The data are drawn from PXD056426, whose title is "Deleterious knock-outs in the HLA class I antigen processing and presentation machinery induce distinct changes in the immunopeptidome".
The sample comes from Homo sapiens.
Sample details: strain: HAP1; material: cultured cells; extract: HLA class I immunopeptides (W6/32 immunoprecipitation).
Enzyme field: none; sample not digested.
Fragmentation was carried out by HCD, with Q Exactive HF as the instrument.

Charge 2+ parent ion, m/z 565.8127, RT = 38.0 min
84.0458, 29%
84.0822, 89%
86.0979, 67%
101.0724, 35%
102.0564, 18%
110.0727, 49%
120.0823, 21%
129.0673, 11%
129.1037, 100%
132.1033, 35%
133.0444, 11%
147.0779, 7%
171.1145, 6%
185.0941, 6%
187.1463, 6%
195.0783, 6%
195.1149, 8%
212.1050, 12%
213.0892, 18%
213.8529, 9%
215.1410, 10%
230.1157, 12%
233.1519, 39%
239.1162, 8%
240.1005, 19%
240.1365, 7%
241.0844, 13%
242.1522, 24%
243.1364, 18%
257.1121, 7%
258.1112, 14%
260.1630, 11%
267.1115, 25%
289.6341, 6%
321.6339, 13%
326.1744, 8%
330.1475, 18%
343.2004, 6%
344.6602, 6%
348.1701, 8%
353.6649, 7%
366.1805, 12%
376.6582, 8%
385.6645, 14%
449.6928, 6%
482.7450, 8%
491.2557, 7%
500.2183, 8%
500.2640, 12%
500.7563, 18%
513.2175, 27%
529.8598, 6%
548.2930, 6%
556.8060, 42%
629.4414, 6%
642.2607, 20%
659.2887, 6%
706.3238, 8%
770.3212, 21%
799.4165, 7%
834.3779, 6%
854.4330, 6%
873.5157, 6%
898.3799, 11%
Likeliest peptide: QEEDKKIQL
Estimated probability: 0.99
Chemical formula: C48H83N13O18
Error: +11.4 ppm
Matched intensity: 42%
Bond coverage: 4 of 8
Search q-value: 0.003
Source protein: Cytoplasmic dynein 2 heavy chain 1 (DYNC2H1, Q8NCM8)
Observed mass: 1129.611 Da
Residues whose order the peaks leave open: Q1-E2, E3-D4, K5-I7
Annotated peaks:
immonium E-H2O	84.0458
immonium K-NH3	84.0822
immonium L/I	86.0979
a1+	101.0724
immonium E	102.0564
y1+	132.1033
a2+	230.1157
b2-H2O+	240.1005
b2-NH3+	241.0844
y2-H2O+	242.1522
y2-NH3+	243.1364
b2+	258.1112
y2+	260.1630
b8-H2O++	491.2557
b8++	500.2640
precursor-H2O++	556.8060
y5+	629.4414
b7-NH3+	854.4330
y7+	873.5157
Looks chimeric with: HEVM[Oxidation]EQQTL (2+, m/z 565.77): y2+ 233.1519, b2+ 267.1115, b3+ 366.1805, b4+ 513.2175, b5+ 642.2607, b6+ 770.3212, b7+ 898.3799